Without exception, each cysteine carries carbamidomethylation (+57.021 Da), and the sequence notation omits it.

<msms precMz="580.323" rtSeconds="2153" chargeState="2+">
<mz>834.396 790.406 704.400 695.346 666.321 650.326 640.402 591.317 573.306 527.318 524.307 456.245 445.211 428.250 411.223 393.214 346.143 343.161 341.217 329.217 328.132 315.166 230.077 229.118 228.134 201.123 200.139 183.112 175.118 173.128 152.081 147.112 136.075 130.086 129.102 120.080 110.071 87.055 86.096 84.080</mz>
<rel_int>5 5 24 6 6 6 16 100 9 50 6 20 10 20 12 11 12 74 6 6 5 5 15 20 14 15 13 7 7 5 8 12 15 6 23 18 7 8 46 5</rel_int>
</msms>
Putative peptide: IDNLIPTM[Oxidation]VK [0.99]
Elemental formula: C51H90N12O16S
Calculated monoisotopic mass: 1158.6318 Da
Bonds covered: 6 of 9
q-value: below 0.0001
Order taken from the database: I1-D2, P6-T7, M8-V9
Peak assignments: imm. K-NH3 at 84.080, imm. L/I at 86.096, imm. N at 87.055, y1-H2O at 129.102, y1-NH3 at 130.086, y1 at 147.112, internal NL-CO at 200.139, a2 at 201.123, internal NL at 228.134, b2 at 229.118, internal DN at 230.077, a3 at 315.166, internal PTM[Oxidation]-H2O at 328.132, y3-CH4SO at 329.217, internal NLI at 341.217, b3 at 343.161, internal PTM[Oxidation] at 346.143, y3 at 393.214, a4 at 428.250, internal PTM[Oxidation]V at 445.211, b4 at 456.245, y5-CH4SO at 527.318, y5-H2O at 573.306, y5 at 591.317, y6-CH4SO at 640.402, y6 at 704.400

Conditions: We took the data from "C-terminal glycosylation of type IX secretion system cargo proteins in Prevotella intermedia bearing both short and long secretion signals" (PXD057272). Derived from Prevotella intermedia ATCC 25611 = DSM 20706. Sample conditions: strain: ATCC 25611; medium: brain-heart infusion and tryptic soy broth with hemin, vitamin K and cysteine; time: 24 h growth. Proteins were proteolysed with trypsin. The peptides were measured on Orbitrap Fusion Lumos.